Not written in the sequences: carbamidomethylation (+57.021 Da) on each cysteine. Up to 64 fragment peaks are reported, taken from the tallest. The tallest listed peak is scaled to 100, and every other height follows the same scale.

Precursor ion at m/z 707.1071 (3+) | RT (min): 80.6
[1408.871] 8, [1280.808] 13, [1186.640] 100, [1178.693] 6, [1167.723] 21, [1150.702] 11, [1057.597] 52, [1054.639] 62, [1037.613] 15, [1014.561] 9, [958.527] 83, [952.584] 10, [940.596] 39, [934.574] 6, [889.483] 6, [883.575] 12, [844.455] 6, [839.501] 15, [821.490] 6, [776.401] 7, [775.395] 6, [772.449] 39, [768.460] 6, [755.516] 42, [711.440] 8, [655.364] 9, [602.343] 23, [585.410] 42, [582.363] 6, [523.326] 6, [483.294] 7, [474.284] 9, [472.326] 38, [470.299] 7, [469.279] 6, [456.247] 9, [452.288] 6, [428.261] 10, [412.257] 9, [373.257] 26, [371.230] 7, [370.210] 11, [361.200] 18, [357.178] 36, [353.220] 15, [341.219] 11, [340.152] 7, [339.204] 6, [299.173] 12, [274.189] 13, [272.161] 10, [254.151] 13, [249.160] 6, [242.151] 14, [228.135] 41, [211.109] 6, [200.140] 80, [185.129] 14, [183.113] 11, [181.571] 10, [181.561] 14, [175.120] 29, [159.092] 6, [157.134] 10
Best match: LASVVAK[+42.0106]QLLNGQK[+42.0106]IVVVR (confidence 90%)
Modified residues: acetylation on K7 and acetylation on K14 | Monoisotopic mass: 2118.2889 Da | Precursor mass error: +5.0 ppm | Explained intensity: 58% | Bond coverage: 16 of 18 | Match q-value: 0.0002 | From protein: Large ribosomal subunit protein uL13A (RPL16A, P26784) | Species: Saccharomyces cerevisiae | Measured neutral mass: 2118.299 Da | Order taken from the database: L1-A2, A6-K7
Assigned peaks:
a2: 157.134
y1: 175.120
b2: 185.129
int LN-CO: 200.140
int LN: 228.135
int AK[+42.0106]: 242.151
b3-H2O: 254.151
b3: 272.161
y2: 274.189
int K[+42.0106]Q: 299.173
int VAK[+42.0106]: 341.219
b4-H2O: 353.220
int AK[+42.0106]Q: 370.210
b4: 371.230
y3: 373.257
int K[+42.0106]QL: 412.257
b5-H2O: 452.288
int VAK[+42.0106]Q: 469.279
b5: 470.299
y4: 472.326
int AK[+42.0106]QL: 483.294
b6-H2O: 523.326
y5: 585.410
b7: 711.440
y6: 755.516
b8-H2O: 821.490
b8: 839.501
y7: 883.575
b9-H2O: 934.574
y8: 940.596
b9: 952.584
y9-NH3: 1037.613
y9: 1054.639
y10-NH3: 1150.702
y10: 1167.723
y11: 1280.808
y12: 1408.871

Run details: Sample source (organism): Saccharomyces cerevisiae. Conditions of this sample: material: cells; medium: medium lacking leucine and uracil. Peptides were generated by digestion with trypsin. Setup: Orbitrap Eclipse, HCD.